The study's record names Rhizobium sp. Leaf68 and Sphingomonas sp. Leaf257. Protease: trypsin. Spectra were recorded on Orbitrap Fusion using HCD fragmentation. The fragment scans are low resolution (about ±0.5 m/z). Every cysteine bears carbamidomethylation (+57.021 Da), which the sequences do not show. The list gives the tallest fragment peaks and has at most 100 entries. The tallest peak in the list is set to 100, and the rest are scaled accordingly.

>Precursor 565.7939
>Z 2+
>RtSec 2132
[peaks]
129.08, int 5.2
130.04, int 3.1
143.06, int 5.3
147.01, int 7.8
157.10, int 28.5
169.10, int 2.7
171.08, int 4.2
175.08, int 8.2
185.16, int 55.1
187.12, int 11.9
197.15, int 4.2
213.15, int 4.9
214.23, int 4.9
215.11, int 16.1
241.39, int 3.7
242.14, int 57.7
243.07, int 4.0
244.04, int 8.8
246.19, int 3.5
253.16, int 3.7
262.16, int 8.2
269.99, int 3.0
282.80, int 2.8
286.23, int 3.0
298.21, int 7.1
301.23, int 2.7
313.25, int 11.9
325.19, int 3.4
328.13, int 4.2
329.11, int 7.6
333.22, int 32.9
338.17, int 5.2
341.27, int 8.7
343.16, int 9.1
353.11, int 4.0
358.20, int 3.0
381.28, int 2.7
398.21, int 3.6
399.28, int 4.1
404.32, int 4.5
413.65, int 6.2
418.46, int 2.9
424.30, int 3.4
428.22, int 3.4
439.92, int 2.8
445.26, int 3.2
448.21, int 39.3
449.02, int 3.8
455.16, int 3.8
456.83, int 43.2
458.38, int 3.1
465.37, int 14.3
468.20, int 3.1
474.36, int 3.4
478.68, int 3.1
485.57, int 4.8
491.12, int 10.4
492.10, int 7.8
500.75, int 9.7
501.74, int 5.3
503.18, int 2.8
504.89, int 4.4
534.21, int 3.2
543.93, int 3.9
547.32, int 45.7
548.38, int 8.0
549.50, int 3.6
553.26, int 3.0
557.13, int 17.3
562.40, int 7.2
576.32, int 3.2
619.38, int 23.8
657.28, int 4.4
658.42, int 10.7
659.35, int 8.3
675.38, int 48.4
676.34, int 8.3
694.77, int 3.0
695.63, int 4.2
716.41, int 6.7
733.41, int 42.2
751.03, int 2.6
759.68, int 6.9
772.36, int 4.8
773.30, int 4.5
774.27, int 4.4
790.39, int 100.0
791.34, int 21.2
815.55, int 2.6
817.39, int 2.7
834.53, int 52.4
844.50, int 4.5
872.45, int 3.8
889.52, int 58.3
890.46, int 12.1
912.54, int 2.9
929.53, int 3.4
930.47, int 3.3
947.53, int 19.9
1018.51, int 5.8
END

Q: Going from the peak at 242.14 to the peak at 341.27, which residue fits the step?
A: The interval measures 99.13 and matches valine (V), residue mass 99.07.

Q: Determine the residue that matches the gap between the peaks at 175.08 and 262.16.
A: gap=87.08; residue=serine (S); residue mass=87.03

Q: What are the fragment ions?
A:
b2: 129.08
y1-H2O: 157.10
y1: 175.08
a3: 214.23
b3: 242.14
y2: 262.16
a4: 313.25
y3: 333.22
b4: 341.27
y4: 448.21
y4 isotope: 449.02
y5: 547.32
y5 isotope: 548.38
precursor-H2O²⁺: 557.13
y6-NH3: 658.42
y6: 675.38
y6 isotope: 676.34
y7-H2O: 772.36
y7: 790.39
y7 isotope: 791.34
y8-NH3: 872.45
y8: 889.52
y8 isotope: 890.46

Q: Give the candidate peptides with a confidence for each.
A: AGIVDQVDASR
How sure: high

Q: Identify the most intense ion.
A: m/z 790.39, ion y7, the last 7 residues (DQVDASR), charge 1+.

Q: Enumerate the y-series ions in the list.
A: y1, y2, y3, y4, y5, y6, y7 and y8.

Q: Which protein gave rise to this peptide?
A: DNA-directed RNA polymerase subunit beta (rpoB, A0ABU5LLR7, Sphingomonas sanguinis), residues 740 to 750.

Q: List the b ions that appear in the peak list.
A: b2, b3 and b4.